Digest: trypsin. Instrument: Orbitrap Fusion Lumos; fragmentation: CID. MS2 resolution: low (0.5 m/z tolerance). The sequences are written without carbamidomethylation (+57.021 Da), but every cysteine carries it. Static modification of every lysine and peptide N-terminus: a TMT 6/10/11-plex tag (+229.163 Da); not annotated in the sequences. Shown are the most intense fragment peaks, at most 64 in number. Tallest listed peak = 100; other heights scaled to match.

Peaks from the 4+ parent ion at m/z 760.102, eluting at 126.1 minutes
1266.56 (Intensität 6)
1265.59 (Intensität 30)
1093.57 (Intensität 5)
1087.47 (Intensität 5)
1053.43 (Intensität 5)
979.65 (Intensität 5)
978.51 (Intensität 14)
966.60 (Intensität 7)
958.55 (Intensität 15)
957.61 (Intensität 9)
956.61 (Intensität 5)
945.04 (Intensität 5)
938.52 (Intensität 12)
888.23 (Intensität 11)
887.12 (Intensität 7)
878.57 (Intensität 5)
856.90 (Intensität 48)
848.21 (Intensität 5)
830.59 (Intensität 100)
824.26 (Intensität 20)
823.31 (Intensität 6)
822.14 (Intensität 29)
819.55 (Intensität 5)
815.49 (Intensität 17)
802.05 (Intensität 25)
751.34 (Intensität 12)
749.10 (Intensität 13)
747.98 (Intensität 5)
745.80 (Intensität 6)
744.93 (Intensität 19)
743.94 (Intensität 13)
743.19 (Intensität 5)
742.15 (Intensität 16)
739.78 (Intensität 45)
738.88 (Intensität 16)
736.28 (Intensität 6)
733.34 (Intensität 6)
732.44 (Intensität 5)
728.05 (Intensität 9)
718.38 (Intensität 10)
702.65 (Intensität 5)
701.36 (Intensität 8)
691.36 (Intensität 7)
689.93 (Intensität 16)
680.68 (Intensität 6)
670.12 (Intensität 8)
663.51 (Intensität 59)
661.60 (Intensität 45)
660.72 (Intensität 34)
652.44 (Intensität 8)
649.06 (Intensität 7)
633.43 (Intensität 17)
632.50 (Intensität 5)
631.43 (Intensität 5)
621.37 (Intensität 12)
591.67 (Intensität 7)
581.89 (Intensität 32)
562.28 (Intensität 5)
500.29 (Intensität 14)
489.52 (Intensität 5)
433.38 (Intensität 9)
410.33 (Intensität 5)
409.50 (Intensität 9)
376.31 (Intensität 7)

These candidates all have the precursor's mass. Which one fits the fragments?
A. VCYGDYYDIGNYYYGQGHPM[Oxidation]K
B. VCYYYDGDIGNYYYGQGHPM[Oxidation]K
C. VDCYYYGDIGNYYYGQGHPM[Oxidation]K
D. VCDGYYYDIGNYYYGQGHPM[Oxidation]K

B fits best.

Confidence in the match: 0.99
Marked peaks: 830.59 y12++, 663.51 y9++, 856.90 b12++, 581.89 y8++, 1265.59 b8, 802.05 y11++, 744.93 y10++, 633.43 b8++, 815.49 b4, 689.93 b9++, 500.29 y7++, 978.51 b5, 938.52 b13++, 718.38 b10++, 652.44 b3, 376.31 y1, 887.12 y13++, 1266.56 b8 isotope, 979.65 b5 isotope, 1093.57 b6